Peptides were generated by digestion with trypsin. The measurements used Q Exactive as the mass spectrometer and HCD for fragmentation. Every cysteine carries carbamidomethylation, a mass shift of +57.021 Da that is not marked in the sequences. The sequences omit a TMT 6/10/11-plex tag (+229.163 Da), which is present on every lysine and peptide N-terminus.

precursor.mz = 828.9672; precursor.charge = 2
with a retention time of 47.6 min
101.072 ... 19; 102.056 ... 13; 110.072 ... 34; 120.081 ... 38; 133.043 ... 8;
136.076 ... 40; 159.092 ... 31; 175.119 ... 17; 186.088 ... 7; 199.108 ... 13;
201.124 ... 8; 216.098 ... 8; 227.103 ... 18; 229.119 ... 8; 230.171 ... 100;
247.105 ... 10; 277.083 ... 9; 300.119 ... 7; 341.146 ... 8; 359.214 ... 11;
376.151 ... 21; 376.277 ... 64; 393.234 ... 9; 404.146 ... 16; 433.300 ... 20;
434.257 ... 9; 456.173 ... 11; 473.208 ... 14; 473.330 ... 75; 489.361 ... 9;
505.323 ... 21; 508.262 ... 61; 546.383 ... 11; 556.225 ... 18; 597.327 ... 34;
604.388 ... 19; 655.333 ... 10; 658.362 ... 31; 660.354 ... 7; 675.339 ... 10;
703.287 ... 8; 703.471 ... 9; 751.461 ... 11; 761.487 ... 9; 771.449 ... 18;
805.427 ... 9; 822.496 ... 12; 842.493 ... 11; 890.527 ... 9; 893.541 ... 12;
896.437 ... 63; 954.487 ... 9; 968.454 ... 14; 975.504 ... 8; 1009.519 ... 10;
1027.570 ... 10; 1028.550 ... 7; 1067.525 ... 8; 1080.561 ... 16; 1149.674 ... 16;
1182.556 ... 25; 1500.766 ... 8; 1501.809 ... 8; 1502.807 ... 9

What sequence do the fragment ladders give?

With m/z 828.9672 and charge 2+, the precursor has a neutral mass of 1655.920 Da.

Here is the y series, read from the C-terminus and starting from water plus a proton (19.018):
y1 376.277: +357.259 = K(+229.16)
y2 505.323: +129.046 = E
y3 604.388: +99.065 = V
y(n) 1149.674: +545.286 = a gap, not read here
The gap from the last y ion to the whole peptide (MH+) is 507.25, which corresponds to a gap (could be D + Y, or F + M, or M + M(+15.99), after taking off the terminal +229.16, in either order)

Beginning at a proton (1.007), read the b ions from the N-terminus:
b1 393.234: +392.227 = Y with the terminal +229.16
b2 508.262: +115.028 = a mass that would fit D
b3 655.333: +147.071 = F
b(n) 954.487: +299.154 = a gap (could be L/I + W, in either order)

Joining the ladders at b 954.487 and y 604.388: 99.06 = V

These singly charged ions give only part of the sequence: Y(115.028 Da)F(299.154 Da)VVEK.

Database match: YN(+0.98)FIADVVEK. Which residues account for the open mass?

115.028 = N(+0.98) (calculated 115.027)
299.154 = IAD (calculated 299.148)
Whole peptide: calculated 1655.918 Da, measured 1655.920.

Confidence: secure
Peak annotations:
  376.277 y1
  505.323 y2
  604.388 y3
  1149.674 y8
  393.234 b1
  508.262 b2
  655.333 b3
  954.487 b6
  102.056 imm E
  120.081 imm F
  136.076 imm Y
  230.171 whole tag